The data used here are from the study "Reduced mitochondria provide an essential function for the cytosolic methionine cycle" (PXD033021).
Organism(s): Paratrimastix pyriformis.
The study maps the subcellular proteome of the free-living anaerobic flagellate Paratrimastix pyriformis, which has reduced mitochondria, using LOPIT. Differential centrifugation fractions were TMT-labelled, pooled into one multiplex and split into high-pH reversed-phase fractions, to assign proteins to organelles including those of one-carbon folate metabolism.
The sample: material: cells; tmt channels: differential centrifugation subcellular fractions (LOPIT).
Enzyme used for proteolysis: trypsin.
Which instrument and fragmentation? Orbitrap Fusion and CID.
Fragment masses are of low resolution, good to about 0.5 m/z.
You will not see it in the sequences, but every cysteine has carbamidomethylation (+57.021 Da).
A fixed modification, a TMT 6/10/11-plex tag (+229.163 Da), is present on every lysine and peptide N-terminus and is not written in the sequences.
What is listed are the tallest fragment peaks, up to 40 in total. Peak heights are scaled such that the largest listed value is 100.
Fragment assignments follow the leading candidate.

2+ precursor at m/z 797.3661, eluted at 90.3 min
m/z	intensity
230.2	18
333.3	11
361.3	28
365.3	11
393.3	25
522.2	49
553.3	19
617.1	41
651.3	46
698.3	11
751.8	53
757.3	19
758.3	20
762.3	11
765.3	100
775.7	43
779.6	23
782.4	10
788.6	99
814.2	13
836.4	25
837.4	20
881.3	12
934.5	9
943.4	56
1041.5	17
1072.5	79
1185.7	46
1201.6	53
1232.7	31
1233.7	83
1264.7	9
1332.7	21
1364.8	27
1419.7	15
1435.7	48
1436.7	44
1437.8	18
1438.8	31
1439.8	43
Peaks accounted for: y4 522.2, y5 651.3, y7 881.3, y8 1041.5, y9 1201.6, b1 393.3, b2 553.3, b4 814.2, b5 943.4, b6 1072.5, b7 1185.7, b8 1332.7, b9 1419.7, y6-H2O 762.3, a1 365.3, precursor-H2O²⁺ 788.6
ID: YCCTEELFSR 99%
Modifications: only the fixed ones
Precursor mass error: +0.7 ppm
Cleavages seen: 9 of 9
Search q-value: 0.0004
Protein: GOST seven transmembrane domain-containing protein (PAPYR_4156, A0ABQ8UKM8)
Protein positions: 73-82
Species: Paratrimastix pyriformis
Neutral mass: 1592.718 Da
Order not shown by the fragments: none